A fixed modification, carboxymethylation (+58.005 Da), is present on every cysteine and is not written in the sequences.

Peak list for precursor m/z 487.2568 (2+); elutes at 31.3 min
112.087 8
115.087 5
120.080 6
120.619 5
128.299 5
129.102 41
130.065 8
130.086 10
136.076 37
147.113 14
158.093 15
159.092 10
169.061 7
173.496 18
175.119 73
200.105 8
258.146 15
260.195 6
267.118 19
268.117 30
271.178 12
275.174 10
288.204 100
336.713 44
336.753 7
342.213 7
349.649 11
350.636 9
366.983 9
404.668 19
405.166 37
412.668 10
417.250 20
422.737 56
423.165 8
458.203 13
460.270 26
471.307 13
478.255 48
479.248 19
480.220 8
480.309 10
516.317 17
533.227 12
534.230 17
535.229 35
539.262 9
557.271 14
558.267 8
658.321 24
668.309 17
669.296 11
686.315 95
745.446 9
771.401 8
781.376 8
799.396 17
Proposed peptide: EGDRVEIR
Est. probability: 99%
PTMs: none
Molecular formula: C39H68N14O15
Precursor error: +0.2 ppm
Bonds covered: 6 of 7
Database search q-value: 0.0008
Species: Homo sapiens
Measured neutral mass: 972.499 Da
Identified fragments:
112.087 8 immonium R-NH3
115.087 5 none
120.080 6 none
120.619 5 none
128.299 5 none
129.102 41 none
130.065 8 none
130.086 10 none
136.076 37 none
147.113 14 none
158.093 15 y1-NH3
159.092 10 none
169.061 7 b2-H2O
173.496 18 none
175.119 73 y1
200.105 8 none
258.146 15 none
260.195 6 none
267.118 19 none
268.117 30 none
271.178 12 y2-NH3
275.174 10 none
288.204 100 y2
336.713 44 y5²⁺
336.753 7 none
342.213 7 none
349.649 11 none
350.636 9 none
366.983 9 none
404.668 19 none
405.166 37 none
412.668 10 none
417.250 20 y3
422.737 56 y7²⁺
423.165 8 none
458.203 13 b4
460.270 26 none
471.307 13 none
478.255 48 precursor-H2O²⁺
479.248 19 none
480.220 8 none
480.309 10 none
516.317 17 y4
533.227 12 none
534.230 17 none
535.229 35 none
539.262 9 b5-H2O
557.271 14 b5
558.267 8 none
658.321 24 a6
668.309 17 b6-H2O
669.296 11 none
686.315 95 b6
745.446 9 none
771.401 8 a7
781.376 8 none
799.396 17 b7

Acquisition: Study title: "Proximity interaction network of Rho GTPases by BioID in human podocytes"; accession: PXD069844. The sample was sourced from Homo sapiens. Doxycycline-induced BirA-Rho GTPase, 50 uM biotin 16 h, RIPA lysis, streptavidin pulldown, gel stacking band, trypsin digestion, nanoLC 3 h gradient, Orbitrap Fusion HCD, Mascot search. Sample conditions: material: immortalized podocytes, streptavidin pulldown; treatment: BioID bait Cdc42; genotype: wild type. The peptides come from proteins digested with trypsin. What were the spectra measured on? Orbitrap Fusion.